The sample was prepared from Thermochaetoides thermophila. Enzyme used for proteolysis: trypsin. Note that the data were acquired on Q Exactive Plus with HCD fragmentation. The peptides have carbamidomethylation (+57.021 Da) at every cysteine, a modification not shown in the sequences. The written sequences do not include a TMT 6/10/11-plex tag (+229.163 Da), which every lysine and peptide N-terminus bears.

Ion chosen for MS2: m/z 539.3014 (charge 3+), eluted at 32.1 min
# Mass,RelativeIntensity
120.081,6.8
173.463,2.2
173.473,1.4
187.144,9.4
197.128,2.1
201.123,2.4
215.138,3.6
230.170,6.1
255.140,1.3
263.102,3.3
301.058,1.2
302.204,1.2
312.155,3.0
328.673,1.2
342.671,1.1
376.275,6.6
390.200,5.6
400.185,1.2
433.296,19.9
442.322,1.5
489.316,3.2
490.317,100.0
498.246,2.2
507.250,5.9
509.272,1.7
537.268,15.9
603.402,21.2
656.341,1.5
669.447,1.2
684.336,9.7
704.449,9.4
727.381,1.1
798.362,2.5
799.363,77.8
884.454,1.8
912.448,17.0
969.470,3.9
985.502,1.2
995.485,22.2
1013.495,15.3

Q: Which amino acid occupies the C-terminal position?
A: Residue: lysine (K).

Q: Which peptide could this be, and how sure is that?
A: CFFDITIGGK
Estimated confidence: 99%
Alternatives: nothing close

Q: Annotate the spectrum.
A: imm F at 120.081 | internal IT-CO at 187.144 | internal IT-H2O at 197.128 | internal IT at 215.138 | cleaved tag at 230.170 | internal FD at 263.102 | y4++ at 302.204 | y1 at 376.275 | b1 at 390.200 | y2 at 433.296 | y3 at 490.317 | a2 at 509.272 | b2 at 537.268 | y4 at 603.402 | a3 at 656.341 | b3 at 684.336 | y5 at 704.449 | b4 at 799.363 | a5 at 884.454 | b5 at 912.448 | a6 at 985.502 | b6-H2O at 995.485 | b6 at 1013.495

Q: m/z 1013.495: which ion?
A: m/z 1013.495, ion b6, the first 6 residues (CFFDIT), charge 1+.

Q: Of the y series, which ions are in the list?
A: y1, y2, y3, y4 and y5.

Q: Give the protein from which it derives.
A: peptidylprolyl isomerase (CTHT_0046150, G0S9J9, Chaetomium thermophilum), residues 20 to 29.